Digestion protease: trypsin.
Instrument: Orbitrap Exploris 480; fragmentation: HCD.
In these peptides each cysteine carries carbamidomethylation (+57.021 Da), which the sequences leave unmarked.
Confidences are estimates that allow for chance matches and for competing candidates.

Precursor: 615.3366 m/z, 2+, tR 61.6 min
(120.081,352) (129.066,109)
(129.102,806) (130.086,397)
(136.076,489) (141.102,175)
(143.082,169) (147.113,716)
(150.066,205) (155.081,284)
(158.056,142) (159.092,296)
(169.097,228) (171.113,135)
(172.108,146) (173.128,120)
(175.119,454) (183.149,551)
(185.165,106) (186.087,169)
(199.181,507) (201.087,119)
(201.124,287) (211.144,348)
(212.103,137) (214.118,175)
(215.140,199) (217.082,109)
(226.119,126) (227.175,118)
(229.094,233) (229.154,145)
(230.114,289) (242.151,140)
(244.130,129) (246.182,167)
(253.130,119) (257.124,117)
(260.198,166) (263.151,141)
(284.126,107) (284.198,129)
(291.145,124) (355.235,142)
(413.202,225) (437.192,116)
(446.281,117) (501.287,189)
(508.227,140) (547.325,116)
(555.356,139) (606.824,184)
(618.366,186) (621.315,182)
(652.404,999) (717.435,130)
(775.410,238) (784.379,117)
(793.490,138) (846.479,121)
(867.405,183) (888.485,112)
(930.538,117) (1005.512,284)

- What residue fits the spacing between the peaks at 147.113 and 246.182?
  Gap: 99.069 | Match: valine (V) | Residue mass: 99.068

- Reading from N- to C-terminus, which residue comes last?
  The residue is lysine (K).

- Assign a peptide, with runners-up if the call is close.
  * (+43.01)-NAAHALYTVVK - fairly confident

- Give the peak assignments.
  147.11	y(1)
246.18	y(2)
793.49	y(7)
930.54	y(8)
501.29	y(9)++
158.06	b(1)
229.09	b(2)
437.19	b(4)
508.23	b(5)
621.32	b(6)
784.38	b(7)
129.10	y(1)-H2O
130.09	y(1)-NH3
229.15	y(2)-NH3
867.41	b(8)-H2O
606.82	p-NH3++
136.08	immonium Y

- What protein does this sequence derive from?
  Mitochondrial succinate-fumarate transporter (SFC1, A0ABP0B099, Sporothrix eucalyptigena), residues 155 to 165 (shared; other genes: 1).